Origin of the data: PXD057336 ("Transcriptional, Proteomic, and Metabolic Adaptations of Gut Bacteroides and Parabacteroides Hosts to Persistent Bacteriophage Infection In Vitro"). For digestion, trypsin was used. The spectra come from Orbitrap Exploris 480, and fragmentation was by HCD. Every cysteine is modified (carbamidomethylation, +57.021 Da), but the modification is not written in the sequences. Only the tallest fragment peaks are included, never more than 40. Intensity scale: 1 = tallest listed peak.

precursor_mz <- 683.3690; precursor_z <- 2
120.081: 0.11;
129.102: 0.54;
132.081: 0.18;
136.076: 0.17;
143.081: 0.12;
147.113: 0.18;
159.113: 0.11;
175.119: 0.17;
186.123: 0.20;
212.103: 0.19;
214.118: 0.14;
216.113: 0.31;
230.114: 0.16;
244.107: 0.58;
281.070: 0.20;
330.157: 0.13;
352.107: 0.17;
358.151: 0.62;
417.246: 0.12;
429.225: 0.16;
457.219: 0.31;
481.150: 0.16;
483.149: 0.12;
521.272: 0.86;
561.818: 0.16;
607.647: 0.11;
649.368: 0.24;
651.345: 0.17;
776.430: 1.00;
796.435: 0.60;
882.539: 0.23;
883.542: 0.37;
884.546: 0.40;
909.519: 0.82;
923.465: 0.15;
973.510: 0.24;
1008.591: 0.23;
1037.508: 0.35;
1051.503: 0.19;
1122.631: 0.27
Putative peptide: GWNVIFKPNYK (99%)
Modified residues: none | Calculated monoisotopic mass: 1364.7241 Da | Precursor mass error: -0.5 ppm | Intensity explained: 59% | Backbone bonds with an ion: 7 of 10 | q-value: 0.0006 | Residues the ladder does not order: G1-W2, P8-Y10
Interpreted peaks:
mz,ion
120.08,imm. F
129.10,y1-H2O
136.08,imm. Y
147.11,y1
186.12,internal NV-CO
212.10,internal PN
214.12,internal NV
216.11,a2
244.11,b2
330.16,a3
358.15,b3
429.23,a4
457.22,b4
521.27,y4
561.82,y9(2+)
649.37,y5
796.44,y6
909.52,y7
1008.59,y8
1122.63,y9